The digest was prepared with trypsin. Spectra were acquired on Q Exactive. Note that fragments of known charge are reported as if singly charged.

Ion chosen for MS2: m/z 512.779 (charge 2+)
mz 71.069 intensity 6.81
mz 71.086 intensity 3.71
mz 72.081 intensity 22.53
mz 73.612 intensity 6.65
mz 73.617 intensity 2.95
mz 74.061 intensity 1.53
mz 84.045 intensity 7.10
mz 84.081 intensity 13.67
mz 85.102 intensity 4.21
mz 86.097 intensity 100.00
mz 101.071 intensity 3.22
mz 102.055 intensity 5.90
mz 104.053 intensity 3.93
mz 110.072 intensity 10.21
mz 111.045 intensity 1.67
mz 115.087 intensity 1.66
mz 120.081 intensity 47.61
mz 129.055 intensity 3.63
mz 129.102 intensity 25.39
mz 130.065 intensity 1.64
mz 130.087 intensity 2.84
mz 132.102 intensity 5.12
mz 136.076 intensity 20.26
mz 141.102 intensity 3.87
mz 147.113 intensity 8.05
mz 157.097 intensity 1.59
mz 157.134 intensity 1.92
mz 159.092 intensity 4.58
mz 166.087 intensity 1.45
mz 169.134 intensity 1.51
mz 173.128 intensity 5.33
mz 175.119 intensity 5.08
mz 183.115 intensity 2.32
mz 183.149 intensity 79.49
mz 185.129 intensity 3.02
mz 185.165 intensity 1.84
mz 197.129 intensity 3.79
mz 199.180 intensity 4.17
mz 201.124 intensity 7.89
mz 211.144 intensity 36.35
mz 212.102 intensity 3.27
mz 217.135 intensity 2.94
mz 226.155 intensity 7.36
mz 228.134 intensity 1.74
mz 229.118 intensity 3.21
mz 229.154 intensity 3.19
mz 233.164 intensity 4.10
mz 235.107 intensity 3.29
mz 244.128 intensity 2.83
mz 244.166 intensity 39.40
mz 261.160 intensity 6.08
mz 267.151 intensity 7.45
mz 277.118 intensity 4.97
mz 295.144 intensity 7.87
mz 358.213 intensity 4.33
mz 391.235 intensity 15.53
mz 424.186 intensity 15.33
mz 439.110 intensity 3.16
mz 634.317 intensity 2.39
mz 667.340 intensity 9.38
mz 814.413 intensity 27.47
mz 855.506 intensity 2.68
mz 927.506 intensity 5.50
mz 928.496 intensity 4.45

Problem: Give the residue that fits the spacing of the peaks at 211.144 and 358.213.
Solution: With a residue mass of 147.068, phenylalanine (F) matches the gap of 147.069.

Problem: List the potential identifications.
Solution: PLFFEFPK
Est. probability: 99%

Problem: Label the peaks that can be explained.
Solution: 147.11 (y1), 244.17 (y2), 391.24 (y3), 667.34 (y5), 814.41 (y6), 927.51 (y7), 211.14 (b2), 358.21 (b3), 634.32 (b5), 129.10 (y1-H2O), 130.09 (y1-NH3), 226.16 (y2-H2O), 183.15 (a2), 233.16 (LF-CO internal), 261.16 (LF internal), 267.15 (FF-CO internal), 277.12 (FE internal), 295.14 (FF internal), 424.19 (FFE internal), 84.05 (imm(E-H2O)), 84.08 (imm(K-NH3)), 86.10 (imm(L/I)), 102.06 (imm(E)), 120.08 (imm(F))

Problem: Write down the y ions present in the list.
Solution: y1, y2, y3, y5, y6 and y7.

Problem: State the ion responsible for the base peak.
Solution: mz=86.097; ion=imm(L/I); description=the immonium ion of leucine or isoleucine

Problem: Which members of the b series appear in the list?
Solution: b2, b3 and b5.

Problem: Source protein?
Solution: P-type domain-containing protein (NEMVEDRAFT_v1g165897, A7S392), residues 653 to 660.